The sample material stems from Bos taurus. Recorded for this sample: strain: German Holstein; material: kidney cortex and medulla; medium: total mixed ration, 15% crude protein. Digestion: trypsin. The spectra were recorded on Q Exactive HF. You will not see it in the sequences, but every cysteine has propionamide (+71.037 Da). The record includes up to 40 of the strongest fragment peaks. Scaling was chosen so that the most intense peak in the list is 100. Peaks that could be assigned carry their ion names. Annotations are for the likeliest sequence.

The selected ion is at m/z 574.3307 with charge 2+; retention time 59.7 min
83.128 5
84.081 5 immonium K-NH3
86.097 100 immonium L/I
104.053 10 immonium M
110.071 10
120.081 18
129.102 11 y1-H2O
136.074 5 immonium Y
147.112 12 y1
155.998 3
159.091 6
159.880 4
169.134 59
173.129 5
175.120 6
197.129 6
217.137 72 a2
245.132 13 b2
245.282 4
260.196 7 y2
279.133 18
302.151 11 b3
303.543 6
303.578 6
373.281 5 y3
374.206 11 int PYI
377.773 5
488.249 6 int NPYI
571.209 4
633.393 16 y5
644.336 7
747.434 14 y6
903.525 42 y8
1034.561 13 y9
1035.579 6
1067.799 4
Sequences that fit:
- IMGVNPYILK [0.99]
PTMs: none | Calculated mass: 1146.6471 Da | Intensity explained: 66% | Backbone bonds with an ion: 8 of 9 | Residues whose order the peaks leave open: P6-Y7